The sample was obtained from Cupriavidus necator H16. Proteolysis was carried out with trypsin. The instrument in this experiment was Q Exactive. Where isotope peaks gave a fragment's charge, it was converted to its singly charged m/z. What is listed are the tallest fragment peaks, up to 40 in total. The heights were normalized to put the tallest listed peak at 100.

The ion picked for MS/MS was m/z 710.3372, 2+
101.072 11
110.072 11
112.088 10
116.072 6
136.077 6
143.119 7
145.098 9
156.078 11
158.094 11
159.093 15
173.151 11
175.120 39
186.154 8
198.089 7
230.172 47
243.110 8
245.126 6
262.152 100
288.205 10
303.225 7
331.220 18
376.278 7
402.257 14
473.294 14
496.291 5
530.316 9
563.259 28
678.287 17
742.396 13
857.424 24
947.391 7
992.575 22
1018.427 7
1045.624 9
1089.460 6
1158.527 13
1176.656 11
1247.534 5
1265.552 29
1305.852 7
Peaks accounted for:
262.152 y_2
230.172 intact tag
175.120 y_1
563.259 y_4
857.424 b_7
331.220 b_1
678.287 y_5
159.093 imm. W
402.257 b_2
473.294 b_3
742.396 b_6
1158.527 b_9
158.094 y_1-NH3
112.088 imm. R-NH3
530.316 b_4
1018.427 y_9
303.225 a_1
947.391 y_8
245.126 y_2-NH3
1089.460 y_10
Call: [TMT6plex]-TAAGPDDWDSR
Confidence: 0.99
Modified residues: a TMT 6/10/11-plex tag on the N-terminus
Calculated mass: 1418.6629 Da
Precursor mass error: -2.2 ppm
Share of listed intensity explained: 67%
Bond coverage: 8 of 10
From protein: FAD-binding Monooxygenase (H16_A3332, Q0K6H0)
Residues: 57-67
Protein's organism: Cupriavidus necator
Precursor neutral mass: 1418.660 Da
Order not fixed by the main ion series: P5-D6, W8-D9